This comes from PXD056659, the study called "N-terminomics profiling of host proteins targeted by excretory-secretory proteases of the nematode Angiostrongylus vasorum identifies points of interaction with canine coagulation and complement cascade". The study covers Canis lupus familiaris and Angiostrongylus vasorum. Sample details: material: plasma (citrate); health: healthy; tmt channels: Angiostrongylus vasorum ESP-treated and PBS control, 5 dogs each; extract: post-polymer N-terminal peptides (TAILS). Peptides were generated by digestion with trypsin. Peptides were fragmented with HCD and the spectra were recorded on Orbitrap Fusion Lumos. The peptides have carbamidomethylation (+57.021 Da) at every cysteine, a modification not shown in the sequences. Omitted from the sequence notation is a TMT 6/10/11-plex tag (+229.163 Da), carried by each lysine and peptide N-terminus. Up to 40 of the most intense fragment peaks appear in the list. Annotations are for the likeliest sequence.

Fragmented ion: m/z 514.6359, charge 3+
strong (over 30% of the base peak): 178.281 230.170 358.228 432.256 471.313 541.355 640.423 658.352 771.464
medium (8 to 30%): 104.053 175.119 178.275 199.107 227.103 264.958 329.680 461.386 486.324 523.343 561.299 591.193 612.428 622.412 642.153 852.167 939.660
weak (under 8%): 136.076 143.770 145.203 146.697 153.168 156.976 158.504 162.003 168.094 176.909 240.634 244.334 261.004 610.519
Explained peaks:
y1	175.119
y4	432.256
y5	561.299
y6	658.352
y6^2	329.680
b3	541.355
b4	640.423
b5	771.464
b3-H2O	523.343
b4-H2O	622.412
a4	612.428
PE-CO internal	199.107
PE internal	227.103
immonium M	104.053
cleaved tag	230.170
Proposed sequence: PITVMIPEAVSR
Confidence in the match: 99%
Alternative assignments: none
Mods: only the fixed ones; Theoretical neutral mass: 1540.8850 Da; Mass error: +0.6 ppm; Explained intensity: 63%; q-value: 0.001; From protein: Clusterin (CLU, P25473); Position in protein: 410-421; Neutral mass: 1540.886 Da; Specificity: one end was not made by the enzyme; Residues the ladder does not order: P1-T3, A9-S11